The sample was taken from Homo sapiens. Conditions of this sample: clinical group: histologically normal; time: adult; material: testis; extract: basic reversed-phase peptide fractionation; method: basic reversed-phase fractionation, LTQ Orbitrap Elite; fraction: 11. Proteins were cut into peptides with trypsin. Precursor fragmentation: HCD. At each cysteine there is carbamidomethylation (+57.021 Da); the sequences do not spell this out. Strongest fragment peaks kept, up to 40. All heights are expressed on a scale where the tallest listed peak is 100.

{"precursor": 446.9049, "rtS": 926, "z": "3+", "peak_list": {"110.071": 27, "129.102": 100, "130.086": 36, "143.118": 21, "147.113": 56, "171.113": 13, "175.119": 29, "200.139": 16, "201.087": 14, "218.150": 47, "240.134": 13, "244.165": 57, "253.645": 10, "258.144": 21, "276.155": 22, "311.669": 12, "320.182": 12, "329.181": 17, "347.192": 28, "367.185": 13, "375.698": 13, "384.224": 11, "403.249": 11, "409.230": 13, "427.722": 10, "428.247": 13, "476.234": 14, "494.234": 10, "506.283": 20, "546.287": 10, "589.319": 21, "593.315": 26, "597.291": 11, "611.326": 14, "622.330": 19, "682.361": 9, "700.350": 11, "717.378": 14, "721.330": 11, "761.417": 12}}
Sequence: KQVEHQLEEAK, 0.99
Molecular formula: C57H95N17O20
Theoretical neutral mass: 1337.6939 Da
Precursor error: -0.8 ppm
Explained intensity: 60%
Backbone bonds with an ion: 7 of 10
Measured neutral mass: 1337.693 Da
Fragment assignments:
147.113: y1
218.150: y2
347.192: y3
476.234: y4
589.319: y5
717.378: y6
427.722: y7++
622.330: b5
311.669: b5++
375.698: b6++
129.102: y1-H2O
130.086: y1-NH3
200.139: y2-H2O
329.181: y3-H2O
700.350: y6-NH3
597.291: y10-NH3++
240.134: b2-NH3
367.185: b6-NH3++
201.087: internal-EA
494.234: internal-QVEH
110.071: immonium H